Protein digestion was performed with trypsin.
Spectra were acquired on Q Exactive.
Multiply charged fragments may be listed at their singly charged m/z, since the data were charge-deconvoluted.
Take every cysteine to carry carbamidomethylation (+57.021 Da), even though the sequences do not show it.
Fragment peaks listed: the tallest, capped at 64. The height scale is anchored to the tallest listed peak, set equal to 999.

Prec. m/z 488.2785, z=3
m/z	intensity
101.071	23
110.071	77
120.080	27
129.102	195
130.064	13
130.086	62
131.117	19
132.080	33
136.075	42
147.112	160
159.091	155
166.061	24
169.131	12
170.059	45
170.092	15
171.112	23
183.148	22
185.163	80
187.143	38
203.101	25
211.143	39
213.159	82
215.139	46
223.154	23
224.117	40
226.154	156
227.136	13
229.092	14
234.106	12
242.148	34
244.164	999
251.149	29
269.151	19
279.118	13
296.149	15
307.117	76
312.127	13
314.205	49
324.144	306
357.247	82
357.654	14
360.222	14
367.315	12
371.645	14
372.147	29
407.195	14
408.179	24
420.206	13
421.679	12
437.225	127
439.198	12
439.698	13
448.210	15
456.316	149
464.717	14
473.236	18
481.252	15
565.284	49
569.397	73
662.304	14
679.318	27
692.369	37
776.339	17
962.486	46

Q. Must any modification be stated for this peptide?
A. No modifications to list.

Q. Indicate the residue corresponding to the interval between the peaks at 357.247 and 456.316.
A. Observed 99.069, residue mass 99.068, matched to valine (V).

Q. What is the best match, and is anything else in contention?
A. WHLQNNTIVIPK (99%)

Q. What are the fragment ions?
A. 101.071 Q immonium, 110.071 H immonium, 129.102 y1-H2O, 130.086 y1-NH3, 147.112 y1, 159.091 W immonium, 183.148 int. IP-CO, 185.163 int. IV-CO, 187.143 int. TI-CO, 211.143 int. IP, 213.159 int. IV, 215.139 int. TI, 223.154 int. HL-CO, 226.154 y2-H2O, 227.136 y2-NH3, 229.092 int. NN, 242.148 int. LQ, 244.164 y2, 251.149 int. HL, 296.149 a2, 314.205 int. TIV, 324.144 b2, 357.247 y3, 437.225 b3, 439.198 b7-NH3++, 439.698 b7-NH3++ 13C, 456.316 y4, 565.284 b4, 569.397 y5, 662.304 b5-NH3, 679.318 b5, 776.339 b6-NH3

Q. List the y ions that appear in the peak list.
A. y1, y2, y3, y4 and y5.

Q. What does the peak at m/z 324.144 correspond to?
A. The ion b2 accounts for m/z 324.144: the first 2 residues (WH), charge 1+.

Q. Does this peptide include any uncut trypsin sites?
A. No.